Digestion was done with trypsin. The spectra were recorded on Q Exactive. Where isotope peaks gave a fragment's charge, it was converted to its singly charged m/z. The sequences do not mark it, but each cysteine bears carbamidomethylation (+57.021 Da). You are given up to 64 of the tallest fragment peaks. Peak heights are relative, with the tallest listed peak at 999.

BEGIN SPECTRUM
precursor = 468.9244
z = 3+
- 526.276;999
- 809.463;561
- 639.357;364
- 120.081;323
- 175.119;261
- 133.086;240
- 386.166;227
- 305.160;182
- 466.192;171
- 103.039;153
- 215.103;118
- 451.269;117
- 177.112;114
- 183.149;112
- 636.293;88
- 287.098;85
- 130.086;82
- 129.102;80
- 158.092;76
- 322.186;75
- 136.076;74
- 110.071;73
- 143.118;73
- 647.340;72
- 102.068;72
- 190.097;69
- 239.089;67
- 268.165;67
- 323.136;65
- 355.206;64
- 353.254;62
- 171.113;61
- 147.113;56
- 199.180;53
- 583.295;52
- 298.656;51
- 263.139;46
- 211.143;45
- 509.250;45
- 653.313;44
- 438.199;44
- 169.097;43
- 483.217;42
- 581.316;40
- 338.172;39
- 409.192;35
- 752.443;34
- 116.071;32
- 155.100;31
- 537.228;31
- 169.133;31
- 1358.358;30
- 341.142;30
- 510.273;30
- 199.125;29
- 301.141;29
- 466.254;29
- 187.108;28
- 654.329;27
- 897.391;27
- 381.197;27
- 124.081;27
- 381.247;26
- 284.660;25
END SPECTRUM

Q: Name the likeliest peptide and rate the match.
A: VDGNPLGLIGFFR
Confidence: confident, 99%

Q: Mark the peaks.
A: 175.119: y1 | 322.186: y2 | 526.276: y4 | 639.357: y5 | 752.443: y6 | 809.463: y7 | 215.103: b2 | 386.166: b4 | 483.217: b5 | 158.092: y1-17 | 305.160: y2-17 | 509.250: y4-17 | 466.192: b5-17 | 636.293: b7-17 | 187.108: a2 | 143.118: internal-LG-28 | 171.113: internal-LG | 183.149: internal-PL-28 | 211.143: internal-PL | 268.165: internal-PLG | 287.098: internal-DGN | 381.247: internal-PLGL | 120.081: imm F